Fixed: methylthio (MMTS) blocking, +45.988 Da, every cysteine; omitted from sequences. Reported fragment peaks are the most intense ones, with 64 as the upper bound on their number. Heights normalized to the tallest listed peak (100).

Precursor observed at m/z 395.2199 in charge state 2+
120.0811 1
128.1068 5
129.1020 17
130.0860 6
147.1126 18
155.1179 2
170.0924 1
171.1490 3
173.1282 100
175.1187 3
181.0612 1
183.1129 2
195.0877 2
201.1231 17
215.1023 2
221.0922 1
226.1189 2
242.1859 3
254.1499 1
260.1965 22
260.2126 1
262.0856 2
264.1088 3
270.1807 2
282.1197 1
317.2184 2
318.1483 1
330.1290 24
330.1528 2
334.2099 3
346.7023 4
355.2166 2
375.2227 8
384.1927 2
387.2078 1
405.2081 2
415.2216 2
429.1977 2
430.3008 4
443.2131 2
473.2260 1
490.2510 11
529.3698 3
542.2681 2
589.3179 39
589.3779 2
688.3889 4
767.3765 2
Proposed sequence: TVVDDLK
Confidence: 99%
Theoretical neutral mass: 788.4280 Da; Precursor mass error: -3.5 ppm; Cleavages seen: 6 of 6; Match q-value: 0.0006; Order not shown by the fragments: none
Ions assigned:
120.0811 1 none
128.1068 5 none
129.1020 17 y1-H2O
130.0860 6 y1-NH3
147.1126 18 y1
155.1179 2 none
170.0924 1 none
171.1490 3 none
173.1282 100 a2
175.1187 3 none
181.0612 1 none
183.1129 2 b2-H2O
195.0877 2 none
201.1231 17 b2
215.1023 2 VD internal
221.0922 1 none
226.1189 2 none
242.1859 3 y2-H2O
254.1499 1 none
260.1965 22 y2
260.2126 1 none
262.0856 2 none
264.1088 3 none
270.1807 2 none
282.1197 1 none
317.2184 2 none
318.1483 1 none
330.1290 24 VDD internal
330.1528 2 none
334.2099 3 none
346.7023 4 none
355.2166 2 none
375.2227 8 y3
384.1927 2 none
387.2078 1 none
405.2081 2 none
415.2216 2 b4
429.1977 2 VVDD internal
430.3008 4 none
443.2131 2 VDDL internal
473.2260 1 y4-NH3
490.2510 11 y4
529.3698 3 none
542.2681 2 none
589.3179 39 y5
589.3779 2 none
688.3889 4 y6
767.3765 2 none

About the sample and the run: organism=Marchantia polymorpha. For digestion, trypsin was used. Fragmentation was carried out by HCD, with Orbitrap Exploris 480 as the instrument.